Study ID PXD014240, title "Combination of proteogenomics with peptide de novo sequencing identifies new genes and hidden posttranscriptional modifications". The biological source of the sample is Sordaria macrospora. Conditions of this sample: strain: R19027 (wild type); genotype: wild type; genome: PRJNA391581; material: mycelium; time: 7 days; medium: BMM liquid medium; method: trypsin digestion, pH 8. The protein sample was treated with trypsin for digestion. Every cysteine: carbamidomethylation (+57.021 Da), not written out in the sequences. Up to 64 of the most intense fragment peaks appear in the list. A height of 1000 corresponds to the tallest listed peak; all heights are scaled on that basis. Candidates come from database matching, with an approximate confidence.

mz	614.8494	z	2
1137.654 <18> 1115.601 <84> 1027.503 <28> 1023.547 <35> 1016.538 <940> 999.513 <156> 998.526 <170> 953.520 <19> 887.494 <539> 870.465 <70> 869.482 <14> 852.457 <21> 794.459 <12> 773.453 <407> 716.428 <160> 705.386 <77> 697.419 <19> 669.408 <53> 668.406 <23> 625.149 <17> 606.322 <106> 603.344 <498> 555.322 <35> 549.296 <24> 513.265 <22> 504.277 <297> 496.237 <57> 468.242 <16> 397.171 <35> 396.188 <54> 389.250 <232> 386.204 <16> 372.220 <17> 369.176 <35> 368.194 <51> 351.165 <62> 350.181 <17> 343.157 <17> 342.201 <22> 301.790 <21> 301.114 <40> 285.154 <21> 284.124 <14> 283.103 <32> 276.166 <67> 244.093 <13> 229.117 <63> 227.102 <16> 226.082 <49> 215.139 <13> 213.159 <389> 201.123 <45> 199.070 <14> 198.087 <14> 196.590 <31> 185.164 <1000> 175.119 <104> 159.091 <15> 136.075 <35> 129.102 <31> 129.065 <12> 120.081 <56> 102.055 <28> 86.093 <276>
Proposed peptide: LVENGLVDLTR
Certainty: almost certain
Next best: none in contention
Mods: none | Theoretical neutral mass: 1227.6823 Da | Intensity explained: 81% | Bonds covered: 10 of 10 | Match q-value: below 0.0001 | From protein: L-arabinitol 4-dehydrogenase (SMACR_01326, A0A8S8ZWD2) | Organism: Sordaria macrospora | Stretches of unproven order: none
Peak labels: 102.055 (Imm-E), 175.119 (y1), 185.164 (a2), 201.123 (internal VE-CO), 213.159 (b2), 215.139 (internal LT), 226.082 (internal EN-H2O), 229.117 (internal VE), 244.093 (internal EN), 276.166 (y2), 283.103 (internal ENG-H2O), 285.154 (internal NGL), 301.114 (internal ENG), 342.201 (b3), 372.220 (y3-NH3), 389.250 (y3), 496.237 (b5-NH3), 504.277 (y4), 513.265 (b5), 549.296 (y10-H2O++), 603.344 (y5), 716.428 (y6), 773.453 (y7), 869.482 (y8-H2O), 870.465 (y8-NH3), 887.494 (y8), 953.520 (b9), 998.526 (y9-H2O), 999.513 (y9-NH3), 1016.538 (y9), 1115.601 (y10)